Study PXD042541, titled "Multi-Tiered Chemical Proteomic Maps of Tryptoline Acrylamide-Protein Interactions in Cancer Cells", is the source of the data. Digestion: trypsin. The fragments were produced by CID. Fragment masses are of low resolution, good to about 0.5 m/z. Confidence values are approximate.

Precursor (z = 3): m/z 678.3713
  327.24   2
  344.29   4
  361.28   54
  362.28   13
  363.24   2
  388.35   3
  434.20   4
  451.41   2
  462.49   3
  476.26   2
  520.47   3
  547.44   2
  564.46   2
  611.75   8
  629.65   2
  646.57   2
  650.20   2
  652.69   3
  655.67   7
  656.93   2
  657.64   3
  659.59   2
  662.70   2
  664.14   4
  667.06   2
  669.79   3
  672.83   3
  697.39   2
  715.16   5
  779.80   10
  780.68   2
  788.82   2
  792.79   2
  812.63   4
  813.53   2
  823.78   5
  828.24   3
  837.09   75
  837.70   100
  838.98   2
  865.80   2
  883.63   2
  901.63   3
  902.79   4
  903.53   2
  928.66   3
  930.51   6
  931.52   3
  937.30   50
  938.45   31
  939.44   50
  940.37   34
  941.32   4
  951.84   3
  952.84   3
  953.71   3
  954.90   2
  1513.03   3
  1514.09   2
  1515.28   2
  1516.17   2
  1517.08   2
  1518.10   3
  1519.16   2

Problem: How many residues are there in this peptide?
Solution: 11 residues long.

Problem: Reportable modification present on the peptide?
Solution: Yes. The peptide carries the following: a TMTpro tag on the N-terminus and a TMTpro tag on K7.

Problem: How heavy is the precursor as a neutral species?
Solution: 2032.092 Da, the result of (m/z minus 1.00728) times 3.

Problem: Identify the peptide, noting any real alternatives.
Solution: (tmtpro)-SQYEALK(tmtpro)EDWR, fairly high, 95%

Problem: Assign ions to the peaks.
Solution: 361.28 y2; 520.47 b2; 883.63 b5; 715.16 b7++; 779.80 b8++; 837.09 b9++; 362.28 y2 iso1